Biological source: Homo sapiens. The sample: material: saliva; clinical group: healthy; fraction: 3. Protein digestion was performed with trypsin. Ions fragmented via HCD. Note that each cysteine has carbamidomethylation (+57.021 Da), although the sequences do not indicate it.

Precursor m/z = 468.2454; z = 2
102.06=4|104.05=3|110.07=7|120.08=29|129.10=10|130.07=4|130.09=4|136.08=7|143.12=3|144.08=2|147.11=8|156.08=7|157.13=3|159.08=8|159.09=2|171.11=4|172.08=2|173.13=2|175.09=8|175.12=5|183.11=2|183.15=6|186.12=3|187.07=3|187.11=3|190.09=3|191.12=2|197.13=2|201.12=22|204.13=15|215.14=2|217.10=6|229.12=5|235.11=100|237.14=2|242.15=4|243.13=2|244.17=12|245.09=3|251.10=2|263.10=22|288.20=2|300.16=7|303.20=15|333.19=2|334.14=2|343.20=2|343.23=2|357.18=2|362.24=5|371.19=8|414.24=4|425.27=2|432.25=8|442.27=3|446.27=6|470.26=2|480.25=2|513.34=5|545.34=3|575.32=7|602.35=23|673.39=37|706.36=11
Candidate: DFAGIQ[Deamidated]VGK - confident, 99%
Modified residues: deamidation on Q6
Elemental formula: C42H66N10O14
Matched intensity: 69%
Cleavages seen: 7 of 8
From protein: Specifically androgen-regulated gene protein (SARG, Q9BW04)
Species: Homo sapiens
Measured neutral mass: 934.476 Da
Residues whose order the peaks leave open: D1-F2
Assigned peaks: 235.11 [a2], 673.39 [y7], 120.08 [imm F], 602.35 [y6], 263.10 [b2], 201.12 [int Q[Deamidated]V-CO], 204.13 [y2], 303.20 [y3], 129.10 [y1-H2O], 147.11 [y1], 371.19 [int AGIQ[Deamidated]], 432.25 [y4], 300.16 [int GIQ[Deamidated]], 229.12 [int Q[Deamidated]V], 130.09 [y1-NH3], 171.11 [int GI], 414.24 [y4-H2O], 242.15 [int AGI], 545.34 [y5], 143.12 [int GI-CO], 245.09 [b2-H2O], 186.12 [y2-H2O], 187.11 [y2-NH3], 243.13 [int IQ[Deamidated]], 334.14 [b3], 215.14 [int IQ[Deamidated]-CO]